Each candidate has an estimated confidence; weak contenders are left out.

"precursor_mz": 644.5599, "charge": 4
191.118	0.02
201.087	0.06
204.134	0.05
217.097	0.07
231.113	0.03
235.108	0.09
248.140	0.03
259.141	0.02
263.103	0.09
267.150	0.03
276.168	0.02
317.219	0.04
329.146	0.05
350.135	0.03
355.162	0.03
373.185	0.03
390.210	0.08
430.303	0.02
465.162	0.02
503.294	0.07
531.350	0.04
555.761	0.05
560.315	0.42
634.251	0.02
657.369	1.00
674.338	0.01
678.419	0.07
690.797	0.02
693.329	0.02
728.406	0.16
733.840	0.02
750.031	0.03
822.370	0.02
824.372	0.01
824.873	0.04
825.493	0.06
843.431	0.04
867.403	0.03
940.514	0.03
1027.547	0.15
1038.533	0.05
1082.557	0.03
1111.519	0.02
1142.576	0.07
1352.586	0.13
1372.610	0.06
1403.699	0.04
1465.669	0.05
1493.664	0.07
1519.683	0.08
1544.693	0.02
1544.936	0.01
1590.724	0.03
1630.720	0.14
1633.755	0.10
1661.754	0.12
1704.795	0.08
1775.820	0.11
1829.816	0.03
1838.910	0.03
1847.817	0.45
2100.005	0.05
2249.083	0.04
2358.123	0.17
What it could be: {"AEQFFDSTFVGILPAADAPGINTR with a calcium ion in place of two protons (+37.947 Da) (unlocalised)": "strong"}
Precursor neutral mass: 2574.210 Da
Peak identities:
m/z 657.369: y6
m/z 1847.817: b17
m/z 560.315: y5
m/z 2358.123: y22-NH3
m/z 728.406: y7
m/z 1661.754: b15
m/z 1633.755: a15
m/z 390.210: y3
m/z 503.294: y4
m/z 1493.664: b13
m/z 201.087: b2
m/z 1465.669: a13
m/z 2100.005: y20
m/z 329.146: b3
m/z 843.431: y8
m/z 1082.557: y11
m/z 1590.724: b14
m/z 1829.816: b17-H2O
m/z 373.185: y3-NH3
m/z 355.162: internal-PAAD
m/z 276.168: y2
m/z 259.141: y2-NH3

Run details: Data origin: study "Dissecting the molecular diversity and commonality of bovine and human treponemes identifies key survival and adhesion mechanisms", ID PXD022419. Conditions of this sample: organism: Treponema phagedenis; material: cell pellet. Protease for the digest: trypsin. Spectra were acquired on Q Exactive.